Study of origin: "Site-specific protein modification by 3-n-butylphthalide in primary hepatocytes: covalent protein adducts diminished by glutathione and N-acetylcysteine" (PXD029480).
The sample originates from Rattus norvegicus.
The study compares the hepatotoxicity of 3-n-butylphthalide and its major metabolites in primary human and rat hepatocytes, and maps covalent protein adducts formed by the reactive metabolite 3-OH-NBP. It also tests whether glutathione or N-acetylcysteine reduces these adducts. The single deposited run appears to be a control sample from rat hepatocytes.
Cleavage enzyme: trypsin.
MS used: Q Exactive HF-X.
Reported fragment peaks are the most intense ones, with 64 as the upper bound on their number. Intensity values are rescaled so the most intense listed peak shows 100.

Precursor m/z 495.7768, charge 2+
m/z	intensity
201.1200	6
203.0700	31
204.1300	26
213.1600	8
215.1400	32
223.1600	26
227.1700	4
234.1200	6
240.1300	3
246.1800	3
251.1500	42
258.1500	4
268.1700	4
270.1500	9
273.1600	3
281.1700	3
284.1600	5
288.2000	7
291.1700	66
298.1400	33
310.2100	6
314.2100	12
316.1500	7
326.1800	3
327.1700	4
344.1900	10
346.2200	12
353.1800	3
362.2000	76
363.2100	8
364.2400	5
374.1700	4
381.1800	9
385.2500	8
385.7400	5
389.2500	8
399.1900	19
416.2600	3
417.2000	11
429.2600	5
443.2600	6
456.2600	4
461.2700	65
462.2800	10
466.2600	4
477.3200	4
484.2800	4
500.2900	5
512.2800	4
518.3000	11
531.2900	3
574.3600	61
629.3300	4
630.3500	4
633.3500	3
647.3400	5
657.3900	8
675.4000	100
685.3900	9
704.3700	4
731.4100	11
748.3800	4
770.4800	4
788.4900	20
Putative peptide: DSLTLVASGK
Confidence in the match: near certain
Chemical formula: C42H75N11O16
Calculated mass: 989.5393 Da
Backbone bonds with an ion: 6 of 9
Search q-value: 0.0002
Observed mass: 989.539 Da
Order taken from the database: D1-S2, S8-K10
Marked peaks:
201.1200	6	none
203.0700	31	b2
204.1300	26	none
213.1600	8	int LV
215.1400	32	int LT
223.1600	26	none
227.1700	4	none
234.1200	6	none
240.1300	3	none
246.1800	3	none
251.1500	42	none
258.1500	4	none
268.1700	4	none
270.1500	9	none
273.1600	3	y3-H2O
281.1700	3	none
284.1600	5	none
288.2000	7	none
291.1700	66	y3
298.1400	33	b3-H2O
310.2100	6	none
314.2100	12	int TLV
316.1500	7	b3
326.1800	3	none
327.1700	4	none
344.1900	10	y4-H2O
346.2200	12	none
353.1800	3	none
362.2000	76	y4
363.2100	8	none
364.2400	5	none
374.1700	4	none
381.1800	9	none
385.2500	8	none
385.7400	5	y8-H2O²⁺
389.2500	8	none
399.1900	19	b4-H2O
416.2600	3	none
417.2000	11	b4
429.2600	5	y9-H2O²⁺
443.2600	6	y5-H2O
456.2600	4	none
461.2700	65	y5
462.2800	10	none
466.2600	4	none
477.3200	4	none
484.2800	4	none
500.2900	5	none
512.2800	4	b5-H2O
518.3000	11	none
531.2900	3	none
574.3600	61	y6
629.3300	4	none
630.3500	4	none
633.3500	3	none
647.3400	5	none
657.3900	8	y7-H2O
675.4000	100	y7
685.3900	9	none
704.3700	4	none
731.4100	11	none
748.3800	4	none
770.4800	4	y8-H2O
788.4900	20	y8